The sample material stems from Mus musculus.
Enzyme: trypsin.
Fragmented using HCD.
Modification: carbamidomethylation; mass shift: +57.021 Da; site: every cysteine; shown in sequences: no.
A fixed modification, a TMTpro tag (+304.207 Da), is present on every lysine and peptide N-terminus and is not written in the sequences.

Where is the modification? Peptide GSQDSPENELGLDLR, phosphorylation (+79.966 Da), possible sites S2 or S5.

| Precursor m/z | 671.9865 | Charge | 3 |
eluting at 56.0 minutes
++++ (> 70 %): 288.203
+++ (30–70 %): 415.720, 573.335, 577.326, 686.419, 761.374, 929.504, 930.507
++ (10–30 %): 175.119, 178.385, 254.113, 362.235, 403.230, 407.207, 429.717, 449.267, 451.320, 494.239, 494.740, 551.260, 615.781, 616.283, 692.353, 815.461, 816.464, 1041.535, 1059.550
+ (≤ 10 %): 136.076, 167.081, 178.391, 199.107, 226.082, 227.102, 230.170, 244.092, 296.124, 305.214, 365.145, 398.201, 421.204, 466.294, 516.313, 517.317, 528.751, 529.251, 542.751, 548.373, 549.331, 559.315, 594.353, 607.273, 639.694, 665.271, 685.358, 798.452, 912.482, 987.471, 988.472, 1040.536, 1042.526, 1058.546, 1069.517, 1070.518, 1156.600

The ion evidence from b2 at 449.267, b3 at 577.326 and b4 at 692.353 matches a modified S5 and not a modification on S2. Site: S5. Peptide: GSQDS[Phospho]PENELGLDLR.

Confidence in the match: 99%
Fragment matches: y1 175.119, y2 288.203, y3 403.230, y4 516.313, y5 573.335, y6 686.419, y7 815.461, y8 929.504, y9 1058.546, b1 362.235, b2 449.267, b3 577.326, b4 692.353, y8-17 912.482, y9-18 1040.536, b3-18 559.315, b5-98 761.374, b7-98 987.471, a3 549.331, internal PE-28 199.107, internal PE 227.102, internal QD 244.092, tag ion 305.214, y7 M+1 816.464, y8 M+1 930.507, b7-98 M+1 988.472